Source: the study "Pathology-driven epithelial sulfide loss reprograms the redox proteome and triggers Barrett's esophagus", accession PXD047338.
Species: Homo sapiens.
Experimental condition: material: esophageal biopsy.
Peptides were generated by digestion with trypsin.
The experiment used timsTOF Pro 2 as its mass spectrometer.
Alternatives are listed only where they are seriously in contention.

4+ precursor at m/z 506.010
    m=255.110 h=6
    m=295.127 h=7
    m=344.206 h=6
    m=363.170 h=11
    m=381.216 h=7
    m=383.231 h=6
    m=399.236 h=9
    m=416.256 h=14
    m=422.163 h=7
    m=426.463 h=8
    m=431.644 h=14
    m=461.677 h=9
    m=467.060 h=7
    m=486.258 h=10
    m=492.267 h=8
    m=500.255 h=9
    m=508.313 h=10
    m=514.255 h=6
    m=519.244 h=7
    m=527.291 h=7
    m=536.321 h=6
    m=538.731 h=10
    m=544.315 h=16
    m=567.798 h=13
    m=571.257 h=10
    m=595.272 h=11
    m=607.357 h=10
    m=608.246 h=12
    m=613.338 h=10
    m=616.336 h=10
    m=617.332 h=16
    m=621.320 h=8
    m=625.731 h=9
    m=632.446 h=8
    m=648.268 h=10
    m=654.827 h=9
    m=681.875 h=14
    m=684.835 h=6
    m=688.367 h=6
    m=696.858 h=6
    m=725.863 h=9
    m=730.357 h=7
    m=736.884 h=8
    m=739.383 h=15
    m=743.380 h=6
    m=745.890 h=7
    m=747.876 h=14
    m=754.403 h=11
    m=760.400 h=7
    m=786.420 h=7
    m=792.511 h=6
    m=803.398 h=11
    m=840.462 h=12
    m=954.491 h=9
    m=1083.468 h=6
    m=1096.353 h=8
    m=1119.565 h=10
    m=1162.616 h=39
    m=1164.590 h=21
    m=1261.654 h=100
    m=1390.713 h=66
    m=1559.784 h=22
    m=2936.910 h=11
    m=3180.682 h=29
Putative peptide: RDLESLREYVESQLQR [probable]
Modifications: none; Monoisotopic mass: 2020.0338 Da; Intensity explained: 36%; Protein: Thioredoxin domain-containing protein 5 (TXNDC5, Q8NBS9); Location: 281-296; Order not fixed by the main ion series: R1-E4, S5-E8, Y9-V10, L14-R16
Interpreted peaks: 1261.654 = b10; 1390.713 = b11; 544.315 = y4; 416.256 = y3; 754.403 = y12++; 803.398 = b13++; 613.338 = y5-H2O; 399.236 = y3-NH3; 500.255 = b8++; 760.400 = y6; 730.357 = b12-H2O++; 527.291 = y4-NH3; 745.890 = y12-NH3++; 514.255 = b4; 743.380 = y6-NH3; 255.110 = b2-NH3